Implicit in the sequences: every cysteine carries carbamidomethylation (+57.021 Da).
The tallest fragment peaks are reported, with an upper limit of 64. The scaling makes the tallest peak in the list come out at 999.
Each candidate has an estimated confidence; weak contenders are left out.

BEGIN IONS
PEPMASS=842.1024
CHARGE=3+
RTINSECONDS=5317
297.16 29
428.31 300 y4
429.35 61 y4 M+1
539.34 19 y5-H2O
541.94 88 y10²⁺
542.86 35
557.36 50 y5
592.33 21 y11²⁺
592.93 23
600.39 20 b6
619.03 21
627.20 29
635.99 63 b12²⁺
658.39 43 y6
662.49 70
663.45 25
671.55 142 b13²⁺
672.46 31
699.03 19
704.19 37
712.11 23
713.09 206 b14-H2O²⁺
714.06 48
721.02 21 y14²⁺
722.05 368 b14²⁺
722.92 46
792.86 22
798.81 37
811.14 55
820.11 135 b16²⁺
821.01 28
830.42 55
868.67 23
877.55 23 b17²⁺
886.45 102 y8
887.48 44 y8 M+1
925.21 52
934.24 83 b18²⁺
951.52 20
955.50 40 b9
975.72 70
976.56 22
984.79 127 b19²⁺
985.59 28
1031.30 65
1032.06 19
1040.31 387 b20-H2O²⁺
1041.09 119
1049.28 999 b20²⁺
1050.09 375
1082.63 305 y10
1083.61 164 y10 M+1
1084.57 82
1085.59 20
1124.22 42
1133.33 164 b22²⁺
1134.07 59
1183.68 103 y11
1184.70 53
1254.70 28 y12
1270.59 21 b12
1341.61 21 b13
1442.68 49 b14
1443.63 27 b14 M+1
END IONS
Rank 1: RADGTVNQIEGEATPVN[Deamidated]LTEPAKL (prob. 0.98)
Modified residues: deamidation on N17 | Calculated monoisotopic mass: 2523.2817 Da | Precursor mass error: +1.5 ppm | Explained intensity: 71% | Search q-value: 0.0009 | From protein: Apolipoprotein D (APOD, P05090) | Protein's organism: Homo sapiens | Measured neutral mass: 2523.285 Da | Stretches of unproven order: R1-V6, N7-I9, G11-E12, P15-V16, P21-A22, K23-L24

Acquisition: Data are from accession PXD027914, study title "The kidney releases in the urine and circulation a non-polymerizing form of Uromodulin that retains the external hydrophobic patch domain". Source species: Homo sapiens. The study asks whether a non-polymerizing form of uromodulin that keeps the external hydrophobic patch (THP+EHP) exists in urine and serum. Uromodulin was immunoprecipitated from human urine (after removing polymerizing THP) or from serum and digested with trypsin or chymotrypsin to map its C terminus by LC-MS/MS with different fragmentation modes. Recorded for this sample: method: Orbitrap Fusion Lumos, chymotrypsin digest, CID. Proteolysis: chymotrypsin. Precursors were fragmented using CID. Fragment masses are of low resolution, good to about 0.5 m/z.